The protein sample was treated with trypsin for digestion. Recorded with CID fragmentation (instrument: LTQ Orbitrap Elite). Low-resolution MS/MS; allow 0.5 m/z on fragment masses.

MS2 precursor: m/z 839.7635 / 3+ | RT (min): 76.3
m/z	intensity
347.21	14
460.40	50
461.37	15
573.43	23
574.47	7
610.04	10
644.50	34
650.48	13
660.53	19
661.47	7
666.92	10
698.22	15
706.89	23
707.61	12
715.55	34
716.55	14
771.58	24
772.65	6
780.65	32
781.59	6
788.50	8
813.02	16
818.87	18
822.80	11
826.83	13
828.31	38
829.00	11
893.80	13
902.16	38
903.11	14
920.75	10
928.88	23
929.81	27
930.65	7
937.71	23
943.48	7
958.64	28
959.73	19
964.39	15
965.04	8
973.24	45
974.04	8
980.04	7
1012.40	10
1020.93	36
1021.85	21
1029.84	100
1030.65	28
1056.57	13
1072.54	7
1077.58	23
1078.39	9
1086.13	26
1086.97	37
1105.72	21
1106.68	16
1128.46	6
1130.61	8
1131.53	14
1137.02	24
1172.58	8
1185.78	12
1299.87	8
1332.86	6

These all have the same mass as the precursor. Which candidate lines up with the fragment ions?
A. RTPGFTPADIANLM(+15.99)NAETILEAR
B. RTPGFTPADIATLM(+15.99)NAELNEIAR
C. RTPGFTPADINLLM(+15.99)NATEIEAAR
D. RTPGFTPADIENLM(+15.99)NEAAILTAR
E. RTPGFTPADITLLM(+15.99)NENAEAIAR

Choose D, RTPGFTPADIENLM(+15.99)NEAAILTAR.

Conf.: firm
Explained peaks: y(3)+ = 347.21, y(4)+ = 460.40, y(5)+ = 573.43, y(6)+ = 644.50, y(7)+ = 715.55, y(9)+ = 958.64, y(10)+ = 1105.72, y(11)++ = 610.04, y(12)+ = 1332.86, y(12)++ = 666.92, y(17)++ = 929.81, y(18)++ = 980.04, y(21)++ = 1130.61, b(6)+ = 660.53, b(9)+ = 943.48, b(10)+ = 1056.57, b(11)+ = 1185.78, b(12)+ = 1299.87, b(12)++ = 650.48, b(13)++ = 706.89, b(14)++ = 780.65, b(16)++ = 902.16, b(17)++ = 937.71, b(18)++ = 973.24, b(19)++ = 1029.84, b(20)++ = 1086.13, b(21)++ = 1137.02, y(17)-H2O++ = 920.75, b(14)-H2O++ = 771.58, y(4)+ iso1 = 461.37, y(5)+ iso1 = 574.47, b(6)+ iso1 = 661.47, y(7)+ iso1 = 716.55, y(9)+ iso1 = 959.73, y(10)+ iso1 = 1106.68